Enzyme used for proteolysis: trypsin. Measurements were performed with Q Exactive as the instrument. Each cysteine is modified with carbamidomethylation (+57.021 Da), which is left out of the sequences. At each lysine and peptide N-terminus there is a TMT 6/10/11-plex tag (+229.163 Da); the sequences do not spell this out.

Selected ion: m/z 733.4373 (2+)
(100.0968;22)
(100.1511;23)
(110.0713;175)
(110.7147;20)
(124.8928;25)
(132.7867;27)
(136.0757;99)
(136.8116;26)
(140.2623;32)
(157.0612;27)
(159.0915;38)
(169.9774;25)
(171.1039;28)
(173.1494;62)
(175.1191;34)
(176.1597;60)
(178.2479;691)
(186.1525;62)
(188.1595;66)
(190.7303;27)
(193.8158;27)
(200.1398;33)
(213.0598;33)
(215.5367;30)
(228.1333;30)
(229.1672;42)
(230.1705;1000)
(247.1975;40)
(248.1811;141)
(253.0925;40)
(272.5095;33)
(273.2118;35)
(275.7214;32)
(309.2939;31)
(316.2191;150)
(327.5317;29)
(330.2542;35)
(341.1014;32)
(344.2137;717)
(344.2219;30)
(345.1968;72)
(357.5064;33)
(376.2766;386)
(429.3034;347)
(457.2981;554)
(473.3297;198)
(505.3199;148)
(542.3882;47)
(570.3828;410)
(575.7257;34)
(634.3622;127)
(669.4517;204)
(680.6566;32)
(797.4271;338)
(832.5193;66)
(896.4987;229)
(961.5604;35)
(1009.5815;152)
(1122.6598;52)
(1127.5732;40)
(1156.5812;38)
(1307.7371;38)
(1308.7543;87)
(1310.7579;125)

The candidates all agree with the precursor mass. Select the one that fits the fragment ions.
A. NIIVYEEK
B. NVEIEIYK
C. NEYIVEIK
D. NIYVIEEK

A, peptide NIIVYEEK. In terms of matched b and y ions, the counts are 13 for A, 3 for B, 3 for C and 9 for D.

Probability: 99%
Fragment ions: 230.1705 is whole tag, 344.2137 is b(1), 457.2981 is b(2), 570.3828 is b(3), 376.2766 is y(1), 429.3034 is a(2), 797.4271 is y(4), 896.4987 is y(5), 669.4517 is b(4), 1009.5815 is y(6), 316.2191 is a(1), 505.3199 is y(2), 634.3622 is y(3), 136.0757 is imm Y, 832.5193 is b(5), 1122.6598 is y(7), 542.3882 is a(3), 961.5604 is b(6)